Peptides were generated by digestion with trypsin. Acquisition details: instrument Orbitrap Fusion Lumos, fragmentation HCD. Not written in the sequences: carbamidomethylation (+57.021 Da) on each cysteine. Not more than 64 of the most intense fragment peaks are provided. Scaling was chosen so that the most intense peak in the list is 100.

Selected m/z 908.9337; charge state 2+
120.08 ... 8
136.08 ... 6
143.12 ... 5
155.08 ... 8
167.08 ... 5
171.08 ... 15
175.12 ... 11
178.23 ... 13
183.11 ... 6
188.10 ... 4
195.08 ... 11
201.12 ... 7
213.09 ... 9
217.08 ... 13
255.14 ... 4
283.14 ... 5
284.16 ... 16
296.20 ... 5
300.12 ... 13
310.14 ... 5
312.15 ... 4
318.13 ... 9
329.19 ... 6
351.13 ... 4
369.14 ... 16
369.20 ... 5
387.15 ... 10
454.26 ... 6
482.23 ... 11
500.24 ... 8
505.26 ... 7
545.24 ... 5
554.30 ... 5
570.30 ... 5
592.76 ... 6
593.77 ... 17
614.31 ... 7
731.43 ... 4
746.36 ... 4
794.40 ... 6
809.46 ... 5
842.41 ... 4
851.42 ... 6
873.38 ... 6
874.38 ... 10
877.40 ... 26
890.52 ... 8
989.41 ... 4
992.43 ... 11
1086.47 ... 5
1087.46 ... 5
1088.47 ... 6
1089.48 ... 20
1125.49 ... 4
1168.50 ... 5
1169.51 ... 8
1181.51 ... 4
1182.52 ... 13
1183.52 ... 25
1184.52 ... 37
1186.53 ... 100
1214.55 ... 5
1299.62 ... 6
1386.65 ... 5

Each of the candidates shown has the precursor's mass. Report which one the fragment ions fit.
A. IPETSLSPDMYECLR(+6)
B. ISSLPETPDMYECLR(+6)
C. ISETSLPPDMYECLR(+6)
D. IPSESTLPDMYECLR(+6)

ISETSLPPDMYECLR(+6), listed as C.

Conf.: 99%
Interpreted peaks: y3 at 454.26; y5 at 746.36; y6 at 877.40; y7 at 992.43; y8 at 1089.48; y8++ at 545.24; y9 at 1186.53; y9++ at 593.77; y10 at 1299.62; y11 at 1386.65; b2 at 201.12; y9-NH3 at 1169.51; b2-H2O at 183.11; b3-H2O at 312.15; b5-H2O at 500.24; SET-H2O internal at 300.12; PPD internal at 310.14; SET internal at 318.13; immonium Y at 136.08